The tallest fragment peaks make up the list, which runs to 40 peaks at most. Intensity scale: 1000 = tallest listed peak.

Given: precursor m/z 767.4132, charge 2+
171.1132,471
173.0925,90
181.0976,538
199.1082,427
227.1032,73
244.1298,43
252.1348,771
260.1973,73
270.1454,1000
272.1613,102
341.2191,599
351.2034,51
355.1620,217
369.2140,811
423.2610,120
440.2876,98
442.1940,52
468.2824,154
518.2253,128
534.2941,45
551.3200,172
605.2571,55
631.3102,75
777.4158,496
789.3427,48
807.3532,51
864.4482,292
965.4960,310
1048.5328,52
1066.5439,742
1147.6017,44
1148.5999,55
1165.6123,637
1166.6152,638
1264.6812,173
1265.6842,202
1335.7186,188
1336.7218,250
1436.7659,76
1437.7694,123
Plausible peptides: {"PTAVVTTSPEQYIK": "99%"}
Modified residues: none | Calculated mass: 1532.8086 Da | Precursor mass error: +2.1 ppm | Bonds covered: 11 of 13 | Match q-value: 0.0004 | Protein match: Eukaryotic translation initiation factor 4E family member 1c isoform X1 (eif4e1c, A0AC58H109) | Protein positions: 36-49 | Measured neutral mass: 1532.812 Da | Specificity: one end was not made by the enzyme | Order taken from the database: P9-E10, I13-K14
Annotation:
260.1973 y2
423.2610 y3
551.3200 y4
777.4158 y6
864.4482 y7
965.4960 y8
1066.5439 y9
1165.6123 y10
1264.6812 y11
1335.7186 y12
1436.7659 y13
199.1082 b2
270.1454 b3
369.2140 b4
468.2824 b5
534.2941 y4-NH3
1048.5328 y9-H2O
1147.6017 y10-H2O
181.0976 b2-H2O
252.1348 b3-H2O
351.2034 b4-H2O
171.1132 a2
341.2191 a4
440.2876 a5
173.0925 int TA
227.1032 int PE
272.1613 int TAV
355.1620 int PEQ
442.1940 int SPEQ
518.2253 int PEQY
631.3102 int PEQYI
1148.5999 y10-H2O M+1
1166.6152 y10 M+1
1265.6842 y11 M+1
1336.7218 y12 M+1
1437.7694 y13 M+1

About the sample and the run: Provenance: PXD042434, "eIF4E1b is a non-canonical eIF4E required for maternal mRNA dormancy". Origin (species): Danio rerio. Proteins were proteolysed with trypsin. MS/MS fragmentation: HCD.